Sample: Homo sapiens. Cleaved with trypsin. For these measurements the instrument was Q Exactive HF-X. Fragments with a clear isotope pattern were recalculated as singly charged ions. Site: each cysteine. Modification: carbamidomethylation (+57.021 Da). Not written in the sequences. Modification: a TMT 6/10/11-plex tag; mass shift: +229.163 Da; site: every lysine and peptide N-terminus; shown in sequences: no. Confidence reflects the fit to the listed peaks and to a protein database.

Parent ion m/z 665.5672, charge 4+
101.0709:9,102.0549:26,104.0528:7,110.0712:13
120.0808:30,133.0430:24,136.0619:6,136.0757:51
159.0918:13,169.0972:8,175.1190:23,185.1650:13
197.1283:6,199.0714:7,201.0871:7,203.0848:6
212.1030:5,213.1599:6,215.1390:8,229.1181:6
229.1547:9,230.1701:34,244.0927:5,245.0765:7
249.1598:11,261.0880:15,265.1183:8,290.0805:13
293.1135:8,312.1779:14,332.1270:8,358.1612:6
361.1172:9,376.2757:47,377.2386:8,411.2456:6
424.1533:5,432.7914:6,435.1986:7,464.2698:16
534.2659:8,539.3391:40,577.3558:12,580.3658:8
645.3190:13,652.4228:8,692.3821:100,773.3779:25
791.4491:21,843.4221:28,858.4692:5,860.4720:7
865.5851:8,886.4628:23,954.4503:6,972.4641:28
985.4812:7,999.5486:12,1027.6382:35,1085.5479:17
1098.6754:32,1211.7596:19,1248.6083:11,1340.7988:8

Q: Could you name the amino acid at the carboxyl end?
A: Arginine (R).

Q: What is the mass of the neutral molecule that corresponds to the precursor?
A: 2658.240 Da. Working: subtract the proton mass 1.00728 from the m/z, then multiply by 4.

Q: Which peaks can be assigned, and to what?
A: 102.0549 immonium E, 104.0528 immonium M, 110.0712 immonium H, 120.0808 immonium F, 133.0430 immonium C(cam), 136.0757 immonium Y, 175.1190 y_1, 201.0871 int(EA), 203.0848 int(AM), 229.1181 int(LD), 230.1701 whole tag, 261.0880 int(ME), 265.1183 int(EY-CO), 290.0805 int(CE), 293.1135 int(EY), 312.1779 y_2, 332.1270 int(EAM), 361.1172 int(CEA), 377.2386 b_1, 411.2456 y_3, 424.1533 int(MEY), 464.2698 b_2, 577.3558 b_3, 692.3821 b_4, 791.4491 b_5, 843.4221 y_7, 954.4503 y_8-H2O, 972.4641 y_8, 1085.5479 y_9, 1248.6083 y_10

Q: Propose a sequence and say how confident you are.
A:
#1 FSLDVCEAMEYLEGNNFVHR	0.99